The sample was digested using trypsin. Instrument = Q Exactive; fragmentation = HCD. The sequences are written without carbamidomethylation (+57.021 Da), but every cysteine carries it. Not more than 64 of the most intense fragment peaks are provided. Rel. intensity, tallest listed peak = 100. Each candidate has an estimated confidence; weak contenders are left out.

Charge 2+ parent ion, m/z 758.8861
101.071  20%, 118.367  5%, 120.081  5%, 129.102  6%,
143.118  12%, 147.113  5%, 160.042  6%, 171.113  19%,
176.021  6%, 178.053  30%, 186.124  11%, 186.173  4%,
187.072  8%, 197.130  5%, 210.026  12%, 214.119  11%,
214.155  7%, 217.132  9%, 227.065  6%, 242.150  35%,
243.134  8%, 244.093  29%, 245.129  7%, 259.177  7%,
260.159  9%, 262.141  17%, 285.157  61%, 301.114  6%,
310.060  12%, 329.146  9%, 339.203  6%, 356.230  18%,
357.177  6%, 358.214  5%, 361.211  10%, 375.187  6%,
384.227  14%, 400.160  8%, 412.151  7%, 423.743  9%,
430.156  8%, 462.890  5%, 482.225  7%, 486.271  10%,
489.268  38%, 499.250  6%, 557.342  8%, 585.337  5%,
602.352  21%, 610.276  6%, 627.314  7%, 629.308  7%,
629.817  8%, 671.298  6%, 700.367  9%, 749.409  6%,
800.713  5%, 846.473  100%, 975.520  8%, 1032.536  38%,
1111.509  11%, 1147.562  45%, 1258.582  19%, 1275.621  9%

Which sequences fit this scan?
AGIQDGEPFLGAVDK [99%]

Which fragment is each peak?
a2 101.071
imm. F 120.081
y1-H2O 129.102
int(GI-CO) 143.118
y1 147.113
int(GI) 171.113
int(GE) 187.072
a3 214.155
int(PF-CO) 217.132
b3 242.150
int(QD) 244.093
int(PF) 245.129
y2 262.141
int(QDG) 301.114
int(IQD) 357.177
int(PFL) 358.214
y3 361.211
y8(2+) 423.743
int(QDGE) 430.156
int(PFLGA) 486.271
y5 489.268
int(PFLGAV) 585.337
y6 602.352
y12-H2O(2+) 629.308
b7 671.298
y8 846.473
y9 975.520
y10 1032.536
y11 1147.562
y12-NH3 1258.582
y12 1275.621

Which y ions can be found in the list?
y1, y2, y3, y5, y6, y8, y9, y10, y11 and y12.

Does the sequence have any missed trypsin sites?
No missed cleavages.

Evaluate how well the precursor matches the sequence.
Theoretical m/z = 758.8857, thus error = +0.5 ppm.

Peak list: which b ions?
b3 and b7.